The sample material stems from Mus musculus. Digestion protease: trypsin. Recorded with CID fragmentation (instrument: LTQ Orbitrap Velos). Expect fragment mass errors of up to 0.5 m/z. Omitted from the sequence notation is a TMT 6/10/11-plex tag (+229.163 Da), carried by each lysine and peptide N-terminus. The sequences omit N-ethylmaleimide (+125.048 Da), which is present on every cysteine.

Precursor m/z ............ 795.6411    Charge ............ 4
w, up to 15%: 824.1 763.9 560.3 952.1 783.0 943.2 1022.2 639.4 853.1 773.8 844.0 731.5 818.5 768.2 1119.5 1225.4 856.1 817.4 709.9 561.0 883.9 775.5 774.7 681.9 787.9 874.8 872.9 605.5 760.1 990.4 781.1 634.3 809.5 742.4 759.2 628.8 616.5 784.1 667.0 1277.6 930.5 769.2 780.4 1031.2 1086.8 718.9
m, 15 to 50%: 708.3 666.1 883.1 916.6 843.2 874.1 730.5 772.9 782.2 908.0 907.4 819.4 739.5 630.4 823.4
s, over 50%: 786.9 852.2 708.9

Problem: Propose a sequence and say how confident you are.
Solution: {"QQFWGNEGTAEGTEPSQSERPEEK": "almost certain, 99%"}

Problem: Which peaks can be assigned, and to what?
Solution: y3 = 634.3, y10(2+) = 708.3, b12(2+) = 768.2, y11(2+) = 772.9, b13-H2O(2+) = 809.5, b13(2+) = 818.5, b4 = 819.4, y12(2+) = 823.4, y13(2+) = 852.2, b14-H2O(2+) = 874.1, b14(2+) = 883.1, y14(2+) = 916.6, y15-H2O(2+) = 943.2, y15(2+) = 952.1, b6 = 990.4, y17-H2O(2+) = 1022.2, y17(2+) = 1031.2, b7 = 1119.5, b20(2+) = 1225.4, b9 = 1277.6